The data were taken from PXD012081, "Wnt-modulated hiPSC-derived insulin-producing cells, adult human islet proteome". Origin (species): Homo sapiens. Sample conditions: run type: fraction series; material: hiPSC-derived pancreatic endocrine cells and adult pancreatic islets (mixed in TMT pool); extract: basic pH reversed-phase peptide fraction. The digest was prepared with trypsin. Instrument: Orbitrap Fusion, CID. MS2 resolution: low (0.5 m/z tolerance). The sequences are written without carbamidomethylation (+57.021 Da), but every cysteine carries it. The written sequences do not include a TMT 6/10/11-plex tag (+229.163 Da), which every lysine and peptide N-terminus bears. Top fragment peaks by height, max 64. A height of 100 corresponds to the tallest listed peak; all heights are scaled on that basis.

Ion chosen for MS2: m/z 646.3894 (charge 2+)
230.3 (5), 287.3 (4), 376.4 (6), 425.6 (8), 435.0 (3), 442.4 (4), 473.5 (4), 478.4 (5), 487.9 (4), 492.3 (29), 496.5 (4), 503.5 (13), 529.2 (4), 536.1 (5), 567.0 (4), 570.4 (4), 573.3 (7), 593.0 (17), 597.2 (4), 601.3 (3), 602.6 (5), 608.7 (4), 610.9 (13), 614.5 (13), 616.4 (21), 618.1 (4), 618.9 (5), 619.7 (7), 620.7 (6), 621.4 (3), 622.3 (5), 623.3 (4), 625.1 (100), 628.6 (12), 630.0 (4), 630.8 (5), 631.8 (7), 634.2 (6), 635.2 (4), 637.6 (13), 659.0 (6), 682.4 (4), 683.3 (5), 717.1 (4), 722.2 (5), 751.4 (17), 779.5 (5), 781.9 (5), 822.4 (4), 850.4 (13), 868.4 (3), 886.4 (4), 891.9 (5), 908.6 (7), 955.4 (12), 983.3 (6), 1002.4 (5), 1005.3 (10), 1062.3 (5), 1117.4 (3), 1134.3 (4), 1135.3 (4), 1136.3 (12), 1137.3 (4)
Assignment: GPPGLAGAPGLR (highly likely)
Molecular formula: C55[13C]4H99N16[15N]O15
Calculated monoisotopic mass: 1290.7611 Da
Precursor mass error: +2.4 ppm
Cleavages seen: 5 of 11
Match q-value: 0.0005
Source protein: Collagen alpha-1(III) chain (COL3A1, P02461)
Protein's organism: Homo sapiens
Neutral mass: 1290.764 Da
Order not fixed by the main ion series: P3-A6, P9-R12
Matched peaks: 442.4 y4 | 503.5 y11²⁺ | 570.4 y6 | 637.6 parent-H2O²⁺ | 722.2 b6 | 751.4 a7 | 779.5 b7 | 850.4 b8 | 908.6 y10 | 1005.3 y11